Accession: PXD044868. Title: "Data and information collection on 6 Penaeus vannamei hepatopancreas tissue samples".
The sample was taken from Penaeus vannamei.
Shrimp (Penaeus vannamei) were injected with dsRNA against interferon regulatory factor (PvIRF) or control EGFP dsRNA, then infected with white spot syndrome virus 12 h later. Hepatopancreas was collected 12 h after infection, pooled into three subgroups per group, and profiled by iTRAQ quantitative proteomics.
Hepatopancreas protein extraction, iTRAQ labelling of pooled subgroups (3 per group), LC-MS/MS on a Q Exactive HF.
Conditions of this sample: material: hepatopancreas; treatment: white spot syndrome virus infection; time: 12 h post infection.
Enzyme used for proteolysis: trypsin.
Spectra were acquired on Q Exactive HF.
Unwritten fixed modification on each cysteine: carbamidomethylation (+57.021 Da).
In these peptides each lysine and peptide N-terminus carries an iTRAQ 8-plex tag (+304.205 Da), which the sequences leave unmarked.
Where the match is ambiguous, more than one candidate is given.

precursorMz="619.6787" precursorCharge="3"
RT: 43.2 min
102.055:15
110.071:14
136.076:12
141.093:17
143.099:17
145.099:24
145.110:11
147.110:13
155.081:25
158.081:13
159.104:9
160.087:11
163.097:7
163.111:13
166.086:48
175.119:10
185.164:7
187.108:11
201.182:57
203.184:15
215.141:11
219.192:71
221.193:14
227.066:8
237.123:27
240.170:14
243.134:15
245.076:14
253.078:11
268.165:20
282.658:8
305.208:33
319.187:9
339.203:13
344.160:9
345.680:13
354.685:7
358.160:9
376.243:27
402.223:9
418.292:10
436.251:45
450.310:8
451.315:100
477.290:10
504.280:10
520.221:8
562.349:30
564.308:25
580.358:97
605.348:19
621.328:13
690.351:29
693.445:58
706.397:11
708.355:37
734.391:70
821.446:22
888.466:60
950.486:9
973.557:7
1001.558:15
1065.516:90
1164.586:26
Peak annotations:
y1 +K: 451.315
y2 +E: 580.358
y3 +I: 693.445
b1 +M: 436.251
b2 +Q: 564.308
b3 +G: 621.328
b4 +S: 708.355
b5 +I: 821.446
b6 +E: 950.486
b7 +D: 1065.516
b8 +V: 1164.586
y2-H2O: 562.349
b4-H2O: 690.351
int IED: 358.160
Imm-E: 102.055
tag ion: 305.208
Top hit: MQGSIEDVIEK
Assignment confidence: 99%
Modified residues: only the fixed ones; Molecular formula: C66[13C]14H137N19[15N]2O26S; Mass error: -1.7 ppm; Intensity explained: 42%; Bond coverage: 10 of 10; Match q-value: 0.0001; Order not shown by the fragments: none